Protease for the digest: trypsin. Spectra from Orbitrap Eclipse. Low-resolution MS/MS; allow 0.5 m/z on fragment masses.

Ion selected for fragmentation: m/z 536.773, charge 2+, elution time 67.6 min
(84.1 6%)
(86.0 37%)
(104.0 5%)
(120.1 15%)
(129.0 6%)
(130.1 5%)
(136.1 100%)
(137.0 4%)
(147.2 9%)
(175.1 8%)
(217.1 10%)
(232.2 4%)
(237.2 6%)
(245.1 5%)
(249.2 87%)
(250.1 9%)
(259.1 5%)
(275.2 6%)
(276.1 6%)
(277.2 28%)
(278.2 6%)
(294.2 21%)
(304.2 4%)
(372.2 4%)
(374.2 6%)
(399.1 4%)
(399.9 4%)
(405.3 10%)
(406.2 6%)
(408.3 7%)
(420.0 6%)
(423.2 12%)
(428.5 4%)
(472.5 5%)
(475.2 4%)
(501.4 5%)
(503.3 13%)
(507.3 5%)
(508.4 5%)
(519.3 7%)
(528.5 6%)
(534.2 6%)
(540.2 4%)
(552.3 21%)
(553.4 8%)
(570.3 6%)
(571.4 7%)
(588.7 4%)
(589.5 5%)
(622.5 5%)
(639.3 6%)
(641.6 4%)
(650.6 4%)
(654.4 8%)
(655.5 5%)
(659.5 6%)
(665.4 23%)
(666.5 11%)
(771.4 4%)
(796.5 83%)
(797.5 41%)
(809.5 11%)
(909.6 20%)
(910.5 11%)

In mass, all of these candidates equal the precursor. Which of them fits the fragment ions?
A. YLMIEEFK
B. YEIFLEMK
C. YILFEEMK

Best fit: A
For the b and y ions, the match counts are 12 for A, 6 for B and 7 for C.

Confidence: near certain
Peak labels: {"immonium L/I": 86.0, "immonium M": 104.0, "immonium F": 120.1, "y1+": 147.2, "a2+": 249.2, "b2-H2O+": 259.1, "b2+": 277.2, "y2+": 294.2, "y3-H2O+": 405.3, "b3+": 408.3, "y3+": 423.2, "b4-H2O+": 503.3, "y4-H2O+": 534.2, "y4+": 552.3, "y4+ M+1": 553.4, "y5+": 665.4, "y5+ M+1": 666.5, "y6+": 796.5, "y6+ M+1": 797.5, "y7+": 909.6, "y7+ M+1": 910.5}